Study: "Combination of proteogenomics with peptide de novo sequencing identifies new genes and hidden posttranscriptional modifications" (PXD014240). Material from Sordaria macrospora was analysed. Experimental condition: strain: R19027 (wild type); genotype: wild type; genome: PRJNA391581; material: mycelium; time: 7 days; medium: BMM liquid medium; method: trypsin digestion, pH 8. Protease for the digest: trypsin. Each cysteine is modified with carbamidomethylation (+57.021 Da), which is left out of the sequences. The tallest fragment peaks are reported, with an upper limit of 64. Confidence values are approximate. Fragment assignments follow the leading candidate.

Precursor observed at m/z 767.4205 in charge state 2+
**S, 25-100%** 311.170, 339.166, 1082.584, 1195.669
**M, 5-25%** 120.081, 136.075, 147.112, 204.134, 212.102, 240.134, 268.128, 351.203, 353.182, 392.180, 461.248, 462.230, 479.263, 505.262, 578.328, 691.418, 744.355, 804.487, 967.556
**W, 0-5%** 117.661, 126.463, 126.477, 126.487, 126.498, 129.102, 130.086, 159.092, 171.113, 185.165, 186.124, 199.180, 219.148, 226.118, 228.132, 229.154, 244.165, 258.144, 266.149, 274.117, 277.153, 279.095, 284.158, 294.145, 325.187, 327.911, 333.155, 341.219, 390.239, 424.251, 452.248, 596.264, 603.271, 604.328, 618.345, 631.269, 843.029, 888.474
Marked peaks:
y1 +K	147.112
y2 +G	204.134
y3 +F	351.203
y4 +Q	479.263
y5 +V	578.328
y6 +L	691.418
y7 +L	804.487
y8 +Y	967.556
y9 +D	1082.584
y10 +L	1195.669
b3 +VD[Dehydrated]A	268.128
b4 +A	339.166
b5 +L	452.248
y1-H2O	129.102
y1-NH3	130.086
y2-H2O	186.124
y4-H2O	461.248
y4-NH3	462.230
a3	240.134
a4	311.170
VQ internal	228.132
YL internal	277.153
DY internal	279.095
QFG internal	333.155
LVQ internal	341.219
D[Dehydrated]AAL internal	353.182
YLL internal	390.239
LDY internal	392.180
LDYL internal	505.262
imm. F	120.081
imm. Y	136.075
Call: VD[Dehydrated]AALDYLLVQFGK
ID confidence: probable, 85%
Runners-up: something unlisted [unlikely, 15%]
Mods: dehydration on D2
Formula: C73H112N16O20
Precursor error: +1.7 ppm
Intensity explained: 84%
Bond coverage: 11 of 13
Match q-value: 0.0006
Protein's organism: Sordaria macrospora
Neutral mass: 1532.826 Da